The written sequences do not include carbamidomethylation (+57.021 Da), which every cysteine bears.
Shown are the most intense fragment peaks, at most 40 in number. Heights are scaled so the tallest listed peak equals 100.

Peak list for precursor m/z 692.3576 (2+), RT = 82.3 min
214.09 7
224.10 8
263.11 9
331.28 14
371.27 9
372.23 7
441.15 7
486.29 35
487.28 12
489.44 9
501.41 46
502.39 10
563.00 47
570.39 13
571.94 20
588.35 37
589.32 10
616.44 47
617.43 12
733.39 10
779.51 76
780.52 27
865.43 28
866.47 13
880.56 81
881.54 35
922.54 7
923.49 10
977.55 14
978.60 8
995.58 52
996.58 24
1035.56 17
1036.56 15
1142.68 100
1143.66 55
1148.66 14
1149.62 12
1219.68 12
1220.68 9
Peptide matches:
#1 QIFDTYDGLLAK (prob. 90%)
Modifications: none; Calculated mass: 1382.7082 Da; Error: -5.4 ppm; Explained intensity: 89%; Protein's organism: Mesomycoplasma hyopneumoniae; Order not shown by the fragments: Q1-I2, G8-L9, L10-K12
Labelled peaks: 214.09: a2, 224.10: b2-18, 331.28: y3, 371.27: b3-18, 441.15: y8^2+, 486.29: b4-18, 489.44: y9-18^2+, 501.41: y5, 502.39: y5 13C, 563.00: y10-18^2+, 571.94: y10^2+, 588.35: b5-17, 589.32: b5-17 13C, 616.44: y6, 617.43: y6 13C, 779.51: y7, 780.52: y7 13C, 865.43: b7-18, 880.56: y8, 881.54: y8 13C, 922.54: b8-18, 923.49: b8-17, 977.55: y9-18, 995.58: y9, 996.58: y9 13C, 1035.56: b9-18, 1142.68: y10, 1143.66: y10 13C, 1148.66: b10-18, 1219.68: b11-18

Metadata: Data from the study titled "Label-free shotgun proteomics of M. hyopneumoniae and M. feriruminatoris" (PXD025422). The study's record names Mesomycoplasma hyopneumoniae 232 and Mycoplasma feriruminatoris. The sample: strain: 232; material: cells; medium: Hayflick medium without glucose with 0.5% sodium pyruvate; time: 48 h growth. Digested with trypsin. Mass spectrometer LTQ Orbitrap Velos, fragmentation CID. Fragment tolerance: 0.5 m/z.